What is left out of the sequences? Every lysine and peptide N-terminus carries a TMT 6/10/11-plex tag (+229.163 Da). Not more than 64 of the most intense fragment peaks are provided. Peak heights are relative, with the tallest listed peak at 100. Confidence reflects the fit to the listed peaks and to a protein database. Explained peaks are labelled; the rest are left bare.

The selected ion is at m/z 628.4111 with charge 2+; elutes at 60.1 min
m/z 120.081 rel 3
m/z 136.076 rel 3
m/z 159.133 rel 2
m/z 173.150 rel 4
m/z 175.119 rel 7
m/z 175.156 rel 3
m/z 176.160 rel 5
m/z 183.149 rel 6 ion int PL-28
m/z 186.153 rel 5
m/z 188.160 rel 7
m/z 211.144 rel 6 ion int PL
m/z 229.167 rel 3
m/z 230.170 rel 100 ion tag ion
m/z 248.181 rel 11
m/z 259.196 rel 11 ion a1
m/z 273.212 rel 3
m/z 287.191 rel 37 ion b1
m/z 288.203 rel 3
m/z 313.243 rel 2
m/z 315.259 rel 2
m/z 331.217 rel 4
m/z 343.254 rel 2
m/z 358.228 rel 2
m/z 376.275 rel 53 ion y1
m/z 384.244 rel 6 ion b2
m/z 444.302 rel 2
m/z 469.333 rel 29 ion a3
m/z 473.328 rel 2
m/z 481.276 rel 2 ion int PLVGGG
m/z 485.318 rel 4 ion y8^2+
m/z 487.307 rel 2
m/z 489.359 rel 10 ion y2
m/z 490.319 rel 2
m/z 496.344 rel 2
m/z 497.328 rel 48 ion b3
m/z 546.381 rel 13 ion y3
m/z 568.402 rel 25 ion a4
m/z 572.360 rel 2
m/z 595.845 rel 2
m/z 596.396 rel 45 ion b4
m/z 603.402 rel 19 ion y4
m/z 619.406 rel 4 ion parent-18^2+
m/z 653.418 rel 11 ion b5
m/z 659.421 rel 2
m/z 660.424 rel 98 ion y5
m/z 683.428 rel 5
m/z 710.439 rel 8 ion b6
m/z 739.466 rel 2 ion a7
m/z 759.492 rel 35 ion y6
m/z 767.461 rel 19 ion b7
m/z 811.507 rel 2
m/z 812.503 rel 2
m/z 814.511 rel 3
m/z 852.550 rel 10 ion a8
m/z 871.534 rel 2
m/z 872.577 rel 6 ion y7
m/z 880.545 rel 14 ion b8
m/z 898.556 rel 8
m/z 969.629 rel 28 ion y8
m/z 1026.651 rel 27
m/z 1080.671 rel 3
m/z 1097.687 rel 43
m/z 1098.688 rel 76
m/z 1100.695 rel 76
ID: GPLVGGGIK [99%]
Modifications: only the fixed ones; Formula: C52[13C]8H104N12[15N]2O14; Precursor mass error: +0.9 ppm; Explained intensity: 66%; Bond coverage: 8 of 8; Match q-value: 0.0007; Residues whose order the peaks leave open: none

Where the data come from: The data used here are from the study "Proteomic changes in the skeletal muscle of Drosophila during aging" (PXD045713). The material is from Drosophila melanogaster. Experimental condition: run type: fraction series; strain: w1118; material: thorax (skeletal muscle), male; mixed conditions: age 1 week and 8 weeks; fraction: 7. The digesting enzyme was trypsin. Setup: Orbitrap Fusion, HCD.